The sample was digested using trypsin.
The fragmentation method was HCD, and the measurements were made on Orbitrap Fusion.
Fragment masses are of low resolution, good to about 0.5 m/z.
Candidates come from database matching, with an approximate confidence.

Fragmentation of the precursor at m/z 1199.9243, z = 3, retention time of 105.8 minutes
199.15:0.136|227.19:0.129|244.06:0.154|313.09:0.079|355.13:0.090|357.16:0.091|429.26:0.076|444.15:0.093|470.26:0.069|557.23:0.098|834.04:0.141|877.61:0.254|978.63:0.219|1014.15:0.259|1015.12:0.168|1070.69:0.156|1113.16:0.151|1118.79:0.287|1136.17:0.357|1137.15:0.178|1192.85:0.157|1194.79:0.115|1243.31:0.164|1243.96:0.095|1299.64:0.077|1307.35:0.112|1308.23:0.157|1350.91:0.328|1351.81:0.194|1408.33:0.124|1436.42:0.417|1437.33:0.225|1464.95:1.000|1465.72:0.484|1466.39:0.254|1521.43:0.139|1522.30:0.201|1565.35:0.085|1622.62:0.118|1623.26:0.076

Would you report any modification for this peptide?
Modifications to report: none.

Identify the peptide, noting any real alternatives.
LLQDSLGGNSQTIMIACVSPSDRDFMETLNTLK 0.99

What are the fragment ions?
y(27)++ (1464.95) | y(26)++ (1436.42) | y(20)++ (1136.17) | y(24)++ (1350.91) | y(18)++ (1014.15) | y(15)++ (877.61) | y(17)++ (978.63) | y(22)++ (1243.31) | y(21)++ (1192.85) | y(19)++ (1070.69) | y(14)++ (834.04) | y(28)++ (1521.43) | a(2) (199.15) | b(2) (227.19) | y(30)++ (1622.62) | y(23)++ (1307.35) | b(5) (557.23) | b(3) (355.13) | a(13) (1299.64) | b(4) (470.26)

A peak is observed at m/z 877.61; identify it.
The peak at m/z 877.61 is the ion y(15)++, which here means the last 15 residues (SPSDRDFMETLNTLK), charge 2+.

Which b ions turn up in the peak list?
b2, b3, b4 and b5.

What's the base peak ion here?
Ion: y(27)++. m/z: 1464.95. Corresponds to the last 27 residues (GGNSQTIMIACVSPSDRDFMETLNTLK), charge 2+.